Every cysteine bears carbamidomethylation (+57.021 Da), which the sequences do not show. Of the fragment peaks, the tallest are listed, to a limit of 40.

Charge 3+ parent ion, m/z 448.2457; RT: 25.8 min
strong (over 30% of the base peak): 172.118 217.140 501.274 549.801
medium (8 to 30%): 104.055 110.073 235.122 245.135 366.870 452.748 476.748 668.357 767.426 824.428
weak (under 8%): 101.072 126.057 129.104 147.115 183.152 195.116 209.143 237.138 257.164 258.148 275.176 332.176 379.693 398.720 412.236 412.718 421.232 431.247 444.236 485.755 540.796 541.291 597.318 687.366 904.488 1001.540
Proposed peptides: {"MLPPHVANAHQK": 0.99}
Monoisotopic mass: 1341.6976 Da
Precursor error: +13.2 ppm
Observed mass: 1341.715 Da
Order not shown by the fragments: M1-L2, N8-A9
Labelled peaks:
* 101.072 = immonium Q
* 104.055 = immonium M
* 110.073 = immonium H
* 129.104 = y1-18
* 147.115 = y1
* 195.116 = int. PP
* 209.143 = int. HV-28
* 217.140 = a2
* 235.122 = int. PH
* 237.138 = int. HV
* 245.135 = b2
* 257.164 = y2-18
* 258.148 = y2-17
* 275.176 = y2
* 332.176 = int. PPH
* 366.870 = y10^3+
* 412.236 = y3
* 421.232 = b4-18
* 431.247 = int. PPHV
* 444.236 = y8-17^2+
* 452.748 = y8^2+
* 501.274 = y9^2+
* 541.291 = y10-17^2+
* 549.801 = y10^2+
* 597.318 = y5
* 668.357 = y6
* 767.426 = y7
* 904.488 = y8
* 1001.540 = y9

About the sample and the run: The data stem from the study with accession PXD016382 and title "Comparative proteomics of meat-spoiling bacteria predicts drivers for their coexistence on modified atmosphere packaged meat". Recorded for this sample: material: bacterial cells; medium: meat simulation medium; time: exponential growth phase. Digestion: trypsin. The instrument was Q Exactive HF-X, and the fragmentation method was HCD.